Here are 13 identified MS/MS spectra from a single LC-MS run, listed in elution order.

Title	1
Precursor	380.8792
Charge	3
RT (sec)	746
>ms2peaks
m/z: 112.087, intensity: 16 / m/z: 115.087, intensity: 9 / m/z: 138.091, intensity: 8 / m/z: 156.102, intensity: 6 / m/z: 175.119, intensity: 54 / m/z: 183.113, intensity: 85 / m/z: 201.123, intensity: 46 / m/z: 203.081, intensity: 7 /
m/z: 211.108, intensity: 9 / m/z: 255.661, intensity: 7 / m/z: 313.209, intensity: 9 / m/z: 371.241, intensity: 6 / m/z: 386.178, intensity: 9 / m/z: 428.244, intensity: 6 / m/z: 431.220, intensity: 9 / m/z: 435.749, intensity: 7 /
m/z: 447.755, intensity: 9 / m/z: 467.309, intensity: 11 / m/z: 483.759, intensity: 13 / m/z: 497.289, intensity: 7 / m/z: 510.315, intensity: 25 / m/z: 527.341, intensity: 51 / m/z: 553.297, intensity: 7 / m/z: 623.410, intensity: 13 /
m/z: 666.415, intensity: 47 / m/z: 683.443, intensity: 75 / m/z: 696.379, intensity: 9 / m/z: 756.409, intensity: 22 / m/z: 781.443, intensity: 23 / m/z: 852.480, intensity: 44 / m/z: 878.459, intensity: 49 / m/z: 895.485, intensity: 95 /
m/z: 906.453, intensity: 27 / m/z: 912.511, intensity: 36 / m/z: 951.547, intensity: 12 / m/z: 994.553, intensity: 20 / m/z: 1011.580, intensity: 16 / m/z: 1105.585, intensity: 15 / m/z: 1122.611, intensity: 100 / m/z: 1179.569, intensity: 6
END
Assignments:
895.485	y7-NH3
683.443	y5
175.119	y1
527.341	y4
666.415	y5-NH3
201.123	a2
912.511	y7
510.315	y4-NH3
781.443	y6-NH3
994.553	y8-NH3
112.087	Imm-R-NH3
1011.580	y8
483.759	b8²⁺
386.178	internal NDR
313.209	y2-H2O
211.108	b2-H2O
447.755	y7-H2O²⁺
497.289	y8-H2O²⁺
255.661	y4-NH3²⁺
Peptide matches:
- EVNDRPVRR (very high)
Modified residues: none | Elemental formula: C46H81N19O15 | Calculated monoisotopic mass: 1139.6160 Da

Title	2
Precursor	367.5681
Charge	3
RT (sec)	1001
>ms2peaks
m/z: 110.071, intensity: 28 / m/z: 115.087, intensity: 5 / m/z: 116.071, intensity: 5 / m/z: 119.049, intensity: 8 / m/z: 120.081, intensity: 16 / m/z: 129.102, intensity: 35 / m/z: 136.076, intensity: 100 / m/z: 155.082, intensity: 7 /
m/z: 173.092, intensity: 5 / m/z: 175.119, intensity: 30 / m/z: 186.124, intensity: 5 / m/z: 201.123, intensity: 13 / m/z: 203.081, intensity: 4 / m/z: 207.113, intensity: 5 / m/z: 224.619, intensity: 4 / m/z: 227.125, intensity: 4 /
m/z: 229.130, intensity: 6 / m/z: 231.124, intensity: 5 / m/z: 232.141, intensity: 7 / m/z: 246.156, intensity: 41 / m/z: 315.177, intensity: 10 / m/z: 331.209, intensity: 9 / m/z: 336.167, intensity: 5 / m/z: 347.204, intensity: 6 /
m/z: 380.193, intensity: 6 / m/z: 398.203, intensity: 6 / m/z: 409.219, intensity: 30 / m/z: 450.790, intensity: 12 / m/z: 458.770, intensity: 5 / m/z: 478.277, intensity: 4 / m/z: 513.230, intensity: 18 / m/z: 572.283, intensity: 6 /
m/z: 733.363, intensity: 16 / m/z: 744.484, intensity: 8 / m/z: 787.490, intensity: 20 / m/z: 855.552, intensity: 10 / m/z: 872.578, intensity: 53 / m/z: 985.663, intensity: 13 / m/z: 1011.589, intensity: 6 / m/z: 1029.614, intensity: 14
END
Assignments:
872.578	y7
246.156	y2
175.119	y1
201.123	a2
985.663	y8
744.484	y6
229.130	y2-NH3
347.204	y3
Peptide matches:
- DIKRKLTAR (very high)
Modified residues: none | Elemental formula: C47H89N17O13 | Calculated monoisotopic mass: 1099.6826 Da

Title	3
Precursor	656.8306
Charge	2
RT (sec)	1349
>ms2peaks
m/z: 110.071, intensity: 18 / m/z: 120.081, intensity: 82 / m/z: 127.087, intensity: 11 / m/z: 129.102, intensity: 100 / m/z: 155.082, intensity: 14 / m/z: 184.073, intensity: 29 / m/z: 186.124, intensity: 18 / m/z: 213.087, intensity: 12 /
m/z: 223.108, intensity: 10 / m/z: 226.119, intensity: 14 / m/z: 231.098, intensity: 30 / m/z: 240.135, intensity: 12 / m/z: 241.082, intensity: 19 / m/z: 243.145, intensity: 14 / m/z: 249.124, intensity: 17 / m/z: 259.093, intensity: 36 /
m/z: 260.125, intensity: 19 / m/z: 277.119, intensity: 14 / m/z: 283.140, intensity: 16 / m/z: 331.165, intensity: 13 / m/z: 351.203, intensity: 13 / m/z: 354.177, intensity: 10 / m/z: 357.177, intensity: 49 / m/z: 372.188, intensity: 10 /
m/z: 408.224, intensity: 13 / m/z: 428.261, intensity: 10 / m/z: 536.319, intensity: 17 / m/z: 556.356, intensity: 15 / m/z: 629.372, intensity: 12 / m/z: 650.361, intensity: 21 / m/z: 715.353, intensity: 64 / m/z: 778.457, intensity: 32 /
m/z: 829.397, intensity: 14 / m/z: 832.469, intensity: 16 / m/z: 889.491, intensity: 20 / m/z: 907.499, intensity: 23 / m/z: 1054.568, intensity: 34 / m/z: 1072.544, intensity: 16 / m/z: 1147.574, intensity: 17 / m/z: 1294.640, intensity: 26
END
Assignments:
120.081	Imm-F
259.093	b2
1054.568	y9
778.457	y7
231.098	a2
907.499	y8
650.361	y6
889.491	y8-H2O
241.082	b2-H2O
186.124	internal KG
1147.574	b10
249.124	internal EF-CO
536.319	y5
1072.544	b9-H2O
243.145	internal KN
277.119	internal EF
351.203	y3
408.224	y4
428.261	internal KNKG
223.108	y2
372.188	internal EKN
354.177	internal EKN-H2O
Peptide matches:
- EEFEKNKGKGF (very high)
Modified residues: none | Elemental formula: C59H89N15O19 | Calculated monoisotopic mass: 1311.6459 Da

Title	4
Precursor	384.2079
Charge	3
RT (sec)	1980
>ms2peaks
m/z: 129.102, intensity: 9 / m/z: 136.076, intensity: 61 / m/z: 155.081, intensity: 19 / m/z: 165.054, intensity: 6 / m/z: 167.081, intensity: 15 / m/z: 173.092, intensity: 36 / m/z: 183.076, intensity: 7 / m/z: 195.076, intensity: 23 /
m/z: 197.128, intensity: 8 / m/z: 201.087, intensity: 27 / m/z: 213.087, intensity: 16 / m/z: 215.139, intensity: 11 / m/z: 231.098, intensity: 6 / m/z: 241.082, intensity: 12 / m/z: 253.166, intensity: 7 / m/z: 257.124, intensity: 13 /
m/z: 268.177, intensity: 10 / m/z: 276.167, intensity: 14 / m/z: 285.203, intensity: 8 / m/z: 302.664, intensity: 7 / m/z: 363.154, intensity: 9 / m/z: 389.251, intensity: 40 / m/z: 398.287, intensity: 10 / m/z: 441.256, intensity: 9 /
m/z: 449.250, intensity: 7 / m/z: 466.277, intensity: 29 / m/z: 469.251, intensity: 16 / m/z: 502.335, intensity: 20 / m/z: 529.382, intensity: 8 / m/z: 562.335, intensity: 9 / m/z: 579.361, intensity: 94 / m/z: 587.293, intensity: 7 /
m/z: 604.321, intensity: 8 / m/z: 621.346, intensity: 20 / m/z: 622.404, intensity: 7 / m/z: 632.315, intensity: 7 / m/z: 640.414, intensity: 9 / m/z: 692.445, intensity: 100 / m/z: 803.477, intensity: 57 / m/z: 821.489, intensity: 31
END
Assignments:
692.445	y5
579.361	y4
136.076	Imm-Y
803.477	y6-H2O
173.092	internal EA-CO
821.489	y6
466.277	y3
201.087	internal EA
241.082	b2-H2O
398.287	internal IRK
562.335	y4-NH3
285.203	internal RK
183.076	internal EA-H2O
449.250	y3-NH3
231.098	a2
Peptide matches:
- EEAEIIRKY (very high)
Modified residues: none | Elemental formula: C51H83N13O17 | Calculated monoisotopic mass: 1149.6030 Da

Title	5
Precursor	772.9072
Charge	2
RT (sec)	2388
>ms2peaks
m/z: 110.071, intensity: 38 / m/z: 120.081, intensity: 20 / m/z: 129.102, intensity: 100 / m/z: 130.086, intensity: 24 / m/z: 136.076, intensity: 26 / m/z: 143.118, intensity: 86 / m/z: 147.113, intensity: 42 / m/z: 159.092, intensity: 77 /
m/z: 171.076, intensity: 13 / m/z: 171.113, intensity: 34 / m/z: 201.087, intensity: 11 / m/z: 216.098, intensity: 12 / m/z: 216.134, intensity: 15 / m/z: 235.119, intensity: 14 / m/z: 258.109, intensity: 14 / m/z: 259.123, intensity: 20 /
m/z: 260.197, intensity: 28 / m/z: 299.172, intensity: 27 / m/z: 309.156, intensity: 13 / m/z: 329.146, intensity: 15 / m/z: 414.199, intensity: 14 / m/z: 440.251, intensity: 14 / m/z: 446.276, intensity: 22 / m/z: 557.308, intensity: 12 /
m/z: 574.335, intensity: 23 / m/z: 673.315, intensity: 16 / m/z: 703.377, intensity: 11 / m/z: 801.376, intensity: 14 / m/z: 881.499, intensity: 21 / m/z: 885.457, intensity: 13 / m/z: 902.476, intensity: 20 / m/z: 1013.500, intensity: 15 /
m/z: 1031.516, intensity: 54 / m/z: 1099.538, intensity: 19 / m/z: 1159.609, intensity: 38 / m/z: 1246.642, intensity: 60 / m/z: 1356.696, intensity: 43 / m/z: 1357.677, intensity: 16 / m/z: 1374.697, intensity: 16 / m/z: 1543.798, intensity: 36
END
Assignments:
129.102	y1-H2O
143.118	a2
159.092	Imm-W
1246.642	y10
1031.516	y8
1356.696	y11-H2O
147.113	y1
1159.609	y9
171.113	b2
260.197	y2
299.172	b3
130.086	y1-NH3
574.335	y4
446.276	y3
902.476	y7
1099.538	b10
1357.677	y11-NH3
1374.697	y11
216.134	internal SK
1013.500	y8-H2O
329.146	internal EQA
258.109	internal EQ
557.308	y4-NH3
216.098	internal QS
703.377	y5
201.087	internal AE
Peptide matches:
- AVQSKEQAEQWLK (very high)
Modified residues: none | Elemental formula: C68H109N19O22 | Calculated monoisotopic mass: 1543.7995 Da

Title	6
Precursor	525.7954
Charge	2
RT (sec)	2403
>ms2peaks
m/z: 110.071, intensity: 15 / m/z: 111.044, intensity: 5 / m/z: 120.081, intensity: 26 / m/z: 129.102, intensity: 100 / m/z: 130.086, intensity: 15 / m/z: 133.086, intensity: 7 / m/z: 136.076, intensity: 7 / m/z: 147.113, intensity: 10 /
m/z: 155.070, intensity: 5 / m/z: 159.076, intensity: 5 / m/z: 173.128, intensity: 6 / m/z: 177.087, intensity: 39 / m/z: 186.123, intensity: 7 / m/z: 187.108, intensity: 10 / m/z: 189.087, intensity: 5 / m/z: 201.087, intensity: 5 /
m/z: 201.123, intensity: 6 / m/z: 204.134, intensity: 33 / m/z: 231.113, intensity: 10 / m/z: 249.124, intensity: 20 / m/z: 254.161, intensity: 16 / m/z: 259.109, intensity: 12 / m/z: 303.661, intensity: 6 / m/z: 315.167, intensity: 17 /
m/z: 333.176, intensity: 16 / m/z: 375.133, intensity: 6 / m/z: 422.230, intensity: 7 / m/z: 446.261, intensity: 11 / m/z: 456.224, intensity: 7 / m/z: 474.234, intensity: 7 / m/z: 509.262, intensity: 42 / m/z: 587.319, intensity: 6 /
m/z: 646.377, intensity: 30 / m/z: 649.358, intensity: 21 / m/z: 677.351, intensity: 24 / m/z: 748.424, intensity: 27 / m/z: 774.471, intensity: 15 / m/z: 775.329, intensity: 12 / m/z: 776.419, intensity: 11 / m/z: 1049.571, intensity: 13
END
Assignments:
129.102	y1-H2O
204.134	y2
646.377	y6
120.081	Imm-F
249.124	a2
315.167	y3-H2O
333.176	y3
130.086	y1-NH3
774.471	y7
259.109	b2-H2O
446.261	y4
147.113	y1
187.108	y2-NH3
474.234	b4-H2O
186.123	y2-H2O
587.319	b5-H2O
Peptide matches:
- EFKSLIEGK (very high)
Modified residues: none | Elemental formula: C48H79N11O15 | Calculated monoisotopic mass: 1049.5757 Da

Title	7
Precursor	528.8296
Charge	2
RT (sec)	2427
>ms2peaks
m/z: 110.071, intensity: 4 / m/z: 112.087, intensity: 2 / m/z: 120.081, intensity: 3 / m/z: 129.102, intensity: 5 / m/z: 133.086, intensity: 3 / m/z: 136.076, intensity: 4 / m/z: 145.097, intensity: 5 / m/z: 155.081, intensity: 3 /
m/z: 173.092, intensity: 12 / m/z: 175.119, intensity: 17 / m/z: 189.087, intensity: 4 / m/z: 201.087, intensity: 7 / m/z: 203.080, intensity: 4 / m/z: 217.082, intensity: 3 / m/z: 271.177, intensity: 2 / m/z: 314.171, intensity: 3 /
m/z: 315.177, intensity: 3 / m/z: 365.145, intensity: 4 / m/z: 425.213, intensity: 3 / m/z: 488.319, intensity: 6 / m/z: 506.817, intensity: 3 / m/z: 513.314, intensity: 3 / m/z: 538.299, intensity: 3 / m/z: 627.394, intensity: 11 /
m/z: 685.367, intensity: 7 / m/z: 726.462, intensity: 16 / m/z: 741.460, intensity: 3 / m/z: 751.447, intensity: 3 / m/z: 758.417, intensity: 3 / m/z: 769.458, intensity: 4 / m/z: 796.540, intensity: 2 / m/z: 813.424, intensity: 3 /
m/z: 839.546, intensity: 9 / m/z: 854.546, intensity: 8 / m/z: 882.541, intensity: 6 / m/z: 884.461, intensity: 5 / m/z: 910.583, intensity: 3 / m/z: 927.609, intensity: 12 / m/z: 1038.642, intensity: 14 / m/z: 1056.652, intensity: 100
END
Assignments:
1056.652	parent
175.119	y1
726.462	y6-NH3
173.092	a2
927.609	y8
627.394	y5-NH3
839.546	y7-NH3
854.546	a8
201.087	b2
882.541	b8
488.319	y4
769.458	b7
314.171	b3
910.583	y8-NH3
751.447	b7-H2O
741.460	a7
112.087	Imm-R-NH3
271.177	y2-NH3
Peptide matches:
- EALVRTVLR (very high)
Modified residues: none | Elemental formula: C46H85N15O13 | Calculated monoisotopic mass: 1055.6451 Da
Likely also present: TAAQFIYSR [z=2] - y3 425.213, y4 538.299, y5 685.367, y6 813.424, y7 884.461

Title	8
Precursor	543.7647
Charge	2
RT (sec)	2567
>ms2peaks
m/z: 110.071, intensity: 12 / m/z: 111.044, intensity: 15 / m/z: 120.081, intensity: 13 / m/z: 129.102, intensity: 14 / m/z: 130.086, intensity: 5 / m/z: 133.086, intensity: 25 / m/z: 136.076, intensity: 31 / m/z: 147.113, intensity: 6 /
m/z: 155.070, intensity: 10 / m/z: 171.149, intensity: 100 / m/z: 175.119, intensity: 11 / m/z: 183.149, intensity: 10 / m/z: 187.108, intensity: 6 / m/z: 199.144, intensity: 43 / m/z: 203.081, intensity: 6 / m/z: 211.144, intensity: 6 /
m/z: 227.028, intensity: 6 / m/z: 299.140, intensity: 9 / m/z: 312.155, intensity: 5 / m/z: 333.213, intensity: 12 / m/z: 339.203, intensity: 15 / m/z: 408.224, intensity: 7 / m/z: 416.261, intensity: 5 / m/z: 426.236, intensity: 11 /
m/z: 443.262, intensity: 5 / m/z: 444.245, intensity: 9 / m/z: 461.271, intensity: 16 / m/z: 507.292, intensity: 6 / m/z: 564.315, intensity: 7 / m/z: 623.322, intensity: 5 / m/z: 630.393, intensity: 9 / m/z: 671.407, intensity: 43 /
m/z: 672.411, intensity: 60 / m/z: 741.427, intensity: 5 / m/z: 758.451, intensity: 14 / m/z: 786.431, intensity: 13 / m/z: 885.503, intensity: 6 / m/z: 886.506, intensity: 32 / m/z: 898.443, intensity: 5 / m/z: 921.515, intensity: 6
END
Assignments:
136.076	Imm-Y
120.081	Imm-F
175.119	y1
564.315	y4
898.443	y7
Peptide matches:
- TSNGYFLER (high)
Modified residues: none | Elemental formula: C48H71N13O16 | Calculated monoisotopic mass: 1085.5142 Da
Likely also present: VVVDPIQSVK [z=2] - y1 147.113, b2 199.144, y3 333.213, y4 461.271, y6 671.407, y7 786.431, y8 885.503

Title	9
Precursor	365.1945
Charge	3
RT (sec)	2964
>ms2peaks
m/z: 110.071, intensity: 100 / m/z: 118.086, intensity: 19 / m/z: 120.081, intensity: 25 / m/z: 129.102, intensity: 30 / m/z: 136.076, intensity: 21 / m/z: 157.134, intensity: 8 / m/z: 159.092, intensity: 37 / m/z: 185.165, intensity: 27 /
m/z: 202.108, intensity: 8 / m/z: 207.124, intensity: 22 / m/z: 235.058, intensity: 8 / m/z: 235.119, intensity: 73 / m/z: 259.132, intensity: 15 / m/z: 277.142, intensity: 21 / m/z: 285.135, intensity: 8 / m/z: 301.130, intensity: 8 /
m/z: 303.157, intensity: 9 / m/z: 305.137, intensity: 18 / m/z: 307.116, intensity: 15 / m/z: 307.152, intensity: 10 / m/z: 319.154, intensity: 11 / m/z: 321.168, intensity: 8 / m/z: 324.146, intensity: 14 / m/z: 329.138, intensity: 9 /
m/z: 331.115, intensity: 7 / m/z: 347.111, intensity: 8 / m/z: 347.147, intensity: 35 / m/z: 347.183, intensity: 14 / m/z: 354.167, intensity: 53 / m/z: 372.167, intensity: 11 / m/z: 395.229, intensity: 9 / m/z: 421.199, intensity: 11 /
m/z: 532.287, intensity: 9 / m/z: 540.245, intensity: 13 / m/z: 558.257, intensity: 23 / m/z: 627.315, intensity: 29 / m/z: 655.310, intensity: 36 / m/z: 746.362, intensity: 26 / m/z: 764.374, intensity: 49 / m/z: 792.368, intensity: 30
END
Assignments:
110.071	Imm-H
235.119	b2
354.167	b3-H2O
764.374	a6
159.092	Imm-W
655.310	b5
792.368	b6
627.315	a5
558.257	b4
207.124	a2
118.086	y1
324.146	internal HW
540.245	b4-H2O
319.154	b5-H2O²⁺
421.199	internal PHW
Peptide matches:
- HPHWPHLAV (very high)
Modified residues: none | Elemental formula: C53H72N16O10 | Calculated monoisotopic mass: 1092.5617 Da

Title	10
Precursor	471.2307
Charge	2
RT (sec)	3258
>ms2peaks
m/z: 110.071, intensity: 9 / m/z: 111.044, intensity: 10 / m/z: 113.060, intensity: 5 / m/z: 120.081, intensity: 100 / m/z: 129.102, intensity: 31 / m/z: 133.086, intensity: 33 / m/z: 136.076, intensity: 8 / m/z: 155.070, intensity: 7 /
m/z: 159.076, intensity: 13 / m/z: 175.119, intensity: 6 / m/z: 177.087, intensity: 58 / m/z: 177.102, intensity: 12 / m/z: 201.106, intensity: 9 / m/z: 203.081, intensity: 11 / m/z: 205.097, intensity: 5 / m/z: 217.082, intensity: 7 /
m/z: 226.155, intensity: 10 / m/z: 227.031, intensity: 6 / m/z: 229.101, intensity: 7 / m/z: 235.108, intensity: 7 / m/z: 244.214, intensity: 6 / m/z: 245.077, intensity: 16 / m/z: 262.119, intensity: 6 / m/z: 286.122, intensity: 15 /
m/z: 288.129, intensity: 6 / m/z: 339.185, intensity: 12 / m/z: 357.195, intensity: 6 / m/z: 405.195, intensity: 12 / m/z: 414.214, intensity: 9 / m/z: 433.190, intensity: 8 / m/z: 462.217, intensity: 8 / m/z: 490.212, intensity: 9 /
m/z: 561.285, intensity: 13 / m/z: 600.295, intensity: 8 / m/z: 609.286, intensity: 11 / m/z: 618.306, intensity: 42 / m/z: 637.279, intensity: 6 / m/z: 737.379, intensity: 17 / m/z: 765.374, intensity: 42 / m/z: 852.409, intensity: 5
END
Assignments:
120.081	Imm-F
177.087	y2
765.374	b7
618.306	b6
737.379	a7
286.122	internal PMG
159.076	y2-H2O
561.285	b5
339.185	b3-H2O
177.102	internal GF-CO
226.155	b2
201.106	internal PM-CO
414.214	b4
490.212	internal PMGFG
600.295	b6-H2O
433.190	internal PMGF
235.108	internal FS
229.101	internal PM
357.195	b3
262.119	internal GFG
637.279	internal PMGFGF
205.097	internal GF
852.409	b8
Peptide matches:
- KPMGFGFSA (very high)
Modified residues: none | Elemental formula: C44H64N10O11S | Calculated monoisotopic mass: 940.4477 Da

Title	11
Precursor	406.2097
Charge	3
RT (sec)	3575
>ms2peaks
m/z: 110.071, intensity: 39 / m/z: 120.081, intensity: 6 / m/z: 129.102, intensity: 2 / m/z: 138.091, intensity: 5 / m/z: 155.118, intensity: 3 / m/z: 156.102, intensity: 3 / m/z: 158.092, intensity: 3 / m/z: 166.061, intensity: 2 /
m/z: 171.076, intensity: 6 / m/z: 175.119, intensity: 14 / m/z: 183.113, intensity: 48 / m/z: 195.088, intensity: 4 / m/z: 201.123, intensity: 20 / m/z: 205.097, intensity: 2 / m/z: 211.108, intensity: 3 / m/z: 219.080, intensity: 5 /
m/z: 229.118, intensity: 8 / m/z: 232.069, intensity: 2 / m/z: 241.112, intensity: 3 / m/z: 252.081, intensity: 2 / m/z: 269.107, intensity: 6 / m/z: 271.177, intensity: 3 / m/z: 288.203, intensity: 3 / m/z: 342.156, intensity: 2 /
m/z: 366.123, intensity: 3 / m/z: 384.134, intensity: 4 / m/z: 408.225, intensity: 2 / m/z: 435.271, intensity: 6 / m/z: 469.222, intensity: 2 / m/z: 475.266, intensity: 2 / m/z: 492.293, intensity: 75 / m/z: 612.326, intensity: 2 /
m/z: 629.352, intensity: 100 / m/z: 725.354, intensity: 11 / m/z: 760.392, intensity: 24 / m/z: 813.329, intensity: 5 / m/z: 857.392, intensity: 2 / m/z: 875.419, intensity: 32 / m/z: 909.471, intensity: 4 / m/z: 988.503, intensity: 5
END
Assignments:
629.352	y5
492.293	y4
110.071	Imm-H
875.419	y7
760.392	y6
201.123	a2
175.119	y1
229.118	b2
435.271	y3
120.081	Imm-F
269.107	internal MH
988.503	y8
384.134	internal DMH
195.088	internal HG
271.177	y2-NH3
158.092	y1-NH3
288.203	y2
241.112	internal MH-CO
211.108	b2-H2O
612.326	y5-NH3
205.097	internal GF
342.156	internal HGF
475.266	y4-NH3
Peptide matches:
- EVLDMHGFLR (very high)
Modified residues: none | Elemental formula: C54H85N15O15S | Calculated monoisotopic mass: 1215.6070 Da

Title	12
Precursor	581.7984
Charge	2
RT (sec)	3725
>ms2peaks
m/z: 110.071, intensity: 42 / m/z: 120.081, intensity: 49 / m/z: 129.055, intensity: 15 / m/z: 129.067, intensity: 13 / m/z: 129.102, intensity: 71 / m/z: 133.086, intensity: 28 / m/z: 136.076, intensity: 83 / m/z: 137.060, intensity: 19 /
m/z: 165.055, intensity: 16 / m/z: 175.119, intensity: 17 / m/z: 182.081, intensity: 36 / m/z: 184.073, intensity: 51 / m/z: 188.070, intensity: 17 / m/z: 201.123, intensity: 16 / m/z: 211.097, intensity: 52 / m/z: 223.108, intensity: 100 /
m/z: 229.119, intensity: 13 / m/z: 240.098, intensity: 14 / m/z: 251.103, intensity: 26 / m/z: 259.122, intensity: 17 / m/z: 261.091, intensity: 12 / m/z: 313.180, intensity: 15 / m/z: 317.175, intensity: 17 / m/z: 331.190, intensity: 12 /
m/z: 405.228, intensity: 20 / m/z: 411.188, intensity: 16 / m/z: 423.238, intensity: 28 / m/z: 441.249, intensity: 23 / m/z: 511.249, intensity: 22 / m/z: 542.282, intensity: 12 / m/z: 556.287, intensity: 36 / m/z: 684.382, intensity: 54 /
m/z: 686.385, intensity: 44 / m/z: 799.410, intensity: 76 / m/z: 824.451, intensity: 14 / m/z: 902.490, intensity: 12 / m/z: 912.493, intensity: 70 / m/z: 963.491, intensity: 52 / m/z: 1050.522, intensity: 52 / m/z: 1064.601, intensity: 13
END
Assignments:
223.108	a2
136.076	Imm-Y
799.410	y6
912.493	y7
684.382	y5
120.081	Imm-F
556.287	y4
423.238	internal KFF
251.103	b2
175.119	y1
Peptide matches:
- SYLDKFFSR (very high)
Modified residues: none | Elemental formula: C55H79N13O15 | Calculated monoisotopic mass: 1161.5819 Da

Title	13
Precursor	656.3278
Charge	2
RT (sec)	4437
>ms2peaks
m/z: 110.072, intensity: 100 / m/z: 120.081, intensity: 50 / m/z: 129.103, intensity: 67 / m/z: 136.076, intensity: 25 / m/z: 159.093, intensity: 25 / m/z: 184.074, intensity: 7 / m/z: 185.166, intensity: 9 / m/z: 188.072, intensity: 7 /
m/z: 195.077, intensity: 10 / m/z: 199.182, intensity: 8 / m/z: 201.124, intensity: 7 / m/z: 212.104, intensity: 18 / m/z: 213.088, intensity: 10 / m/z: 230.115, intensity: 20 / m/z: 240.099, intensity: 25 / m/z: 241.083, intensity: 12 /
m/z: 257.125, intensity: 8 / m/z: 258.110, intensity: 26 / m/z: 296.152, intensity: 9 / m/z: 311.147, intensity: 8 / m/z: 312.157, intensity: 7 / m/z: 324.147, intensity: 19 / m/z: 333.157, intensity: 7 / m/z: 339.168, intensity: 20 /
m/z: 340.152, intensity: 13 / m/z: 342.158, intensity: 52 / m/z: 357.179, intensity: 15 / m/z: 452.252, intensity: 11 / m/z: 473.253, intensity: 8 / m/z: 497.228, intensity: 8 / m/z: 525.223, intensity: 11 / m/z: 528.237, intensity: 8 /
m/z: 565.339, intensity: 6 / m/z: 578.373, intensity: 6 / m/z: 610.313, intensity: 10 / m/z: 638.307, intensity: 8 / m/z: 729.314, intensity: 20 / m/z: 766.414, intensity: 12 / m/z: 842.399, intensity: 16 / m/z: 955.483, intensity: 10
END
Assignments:
110.072	Imm-H
342.158	y2
258.110	b2
240.099	b2-H2O
159.093	Imm-W
729.314	y5
230.115	a2
339.168	b3-H2O
324.147	y2-H2O
842.399	y6
357.179	b3
340.152	b3-NH3
241.083	b2-NH3
766.414	b7-H2O
452.252	b4-H2O
525.223	internal SNWH
955.483	y7
528.237	y3
201.124	internal IS
565.339	b5-H2O
Peptide matches:
- QEVIISNWHW (very high)
Modified residues: none | Elemental formula: C62H86N16O16 | Calculated monoisotopic mass: 1310.6408 Da

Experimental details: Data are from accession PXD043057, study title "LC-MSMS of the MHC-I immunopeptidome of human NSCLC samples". Organism: Homo sapiens. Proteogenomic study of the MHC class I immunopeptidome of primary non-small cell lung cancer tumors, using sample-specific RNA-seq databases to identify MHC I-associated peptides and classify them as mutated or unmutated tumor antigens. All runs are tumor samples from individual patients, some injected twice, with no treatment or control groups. Sample conditions: material: lung tumor tissue; clinical group: non-small cell lung carcinoma; extract: MHC class I immunoprecipitation (W6/32), eluted peptides. Keep in mind that nobody digested this sample with a protease before measuring it. The spectra were recorded on orbitrap.